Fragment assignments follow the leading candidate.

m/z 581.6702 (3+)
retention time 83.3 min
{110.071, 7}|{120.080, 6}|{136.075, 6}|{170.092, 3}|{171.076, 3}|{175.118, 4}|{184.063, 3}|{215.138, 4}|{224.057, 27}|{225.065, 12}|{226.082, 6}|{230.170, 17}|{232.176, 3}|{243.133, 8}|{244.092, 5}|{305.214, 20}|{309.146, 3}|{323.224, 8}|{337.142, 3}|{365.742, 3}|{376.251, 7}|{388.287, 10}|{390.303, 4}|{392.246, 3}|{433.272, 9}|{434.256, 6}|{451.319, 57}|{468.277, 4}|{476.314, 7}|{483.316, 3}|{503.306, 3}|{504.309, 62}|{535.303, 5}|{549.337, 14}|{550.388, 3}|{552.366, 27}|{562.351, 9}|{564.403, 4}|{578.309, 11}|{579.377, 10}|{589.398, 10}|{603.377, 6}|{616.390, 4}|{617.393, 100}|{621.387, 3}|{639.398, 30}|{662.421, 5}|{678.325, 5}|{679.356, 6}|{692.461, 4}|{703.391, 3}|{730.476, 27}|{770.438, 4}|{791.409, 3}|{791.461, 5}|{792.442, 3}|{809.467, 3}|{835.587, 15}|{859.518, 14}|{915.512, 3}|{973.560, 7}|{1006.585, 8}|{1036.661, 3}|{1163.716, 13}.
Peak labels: 451.32 (y1 +K[+304.2071]), 552.37 (y2 +T), 639.40 (y3 +S), 770.44 (y4 +M), 376.25 (b1 +[+304.2071]-A), 433.27 (b2 +G), 504.31 (b3 +A), 617.39 (b4 +I), 730.48 (b5 +I), 859.52 (b6 +E), 973.56 (b7 +N), 621.39 (y3-H2O), 476.31 (a3), 589.40 (a4), 215.14 (int IE-CO), 226.08 (int EN-H2O), 243.13 (int IE), 244.09 (int EN), 305.21 (tag ion)
Best candidate: [+304.2071]-AGAIIENMSTK[+304.2071] [confident]
Mods: a TMTpro tag on the N-terminus and a TMTpro tag on K11
Chemical formula: C63[13C]14H133N15[15N]4O23S
Precursor mass error: -0.3 ppm
Share of listed intensity explained: 59%
Bond coverage: 10 of 10
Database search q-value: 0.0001
Species: Mus musculus
Order not shown by the fragments: none

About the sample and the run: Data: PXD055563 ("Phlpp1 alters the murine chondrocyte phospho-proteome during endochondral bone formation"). Organism: Mus musculus. Conditions of this sample: material: chondrocytes; extract: total protein (unenriched); fraction: 11. The digestion used trypsin. Data acquired on Orbitrap Fusion Lumos.